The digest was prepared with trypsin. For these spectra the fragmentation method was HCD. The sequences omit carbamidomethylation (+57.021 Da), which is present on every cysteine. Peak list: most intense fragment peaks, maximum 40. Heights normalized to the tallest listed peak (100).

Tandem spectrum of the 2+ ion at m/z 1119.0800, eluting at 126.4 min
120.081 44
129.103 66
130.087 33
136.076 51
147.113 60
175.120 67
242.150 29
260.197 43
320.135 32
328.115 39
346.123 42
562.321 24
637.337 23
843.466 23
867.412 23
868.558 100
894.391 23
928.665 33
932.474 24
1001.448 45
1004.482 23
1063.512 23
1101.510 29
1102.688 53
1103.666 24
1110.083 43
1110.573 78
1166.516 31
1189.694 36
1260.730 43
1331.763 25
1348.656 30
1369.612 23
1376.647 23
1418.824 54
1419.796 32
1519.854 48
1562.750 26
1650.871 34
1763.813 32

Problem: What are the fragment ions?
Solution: y1 +K 147.113, y2 +L 260.197, y8 868.558, y11 +SPH 1189.694, y12 +A 1260.730, y13 +A 1331.763, y14 +S 1418.824, y15 +T 1519.854, y16 +M 1650.871, b3 +ESE 346.123, b13 1369.612, y1-H2O 129.103, y1-NH3 130.087, b3-H2O 328.115, parent-H2O++ 1110.083, parent-NH3++ 1110.573, LQ internal 242.150

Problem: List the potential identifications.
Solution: ESELQMTSAASPHPGLLLDLK (prob. 0.99)

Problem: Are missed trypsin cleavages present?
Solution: No missed cleavages.

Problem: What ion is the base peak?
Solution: m/z 868.558 is identified as y8, representing the last 8 residues (PGLLLDLK), charge 1+.

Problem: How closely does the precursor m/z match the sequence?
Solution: Calculation gives m/z 1119.0777, hence an error of +2.0 ppm.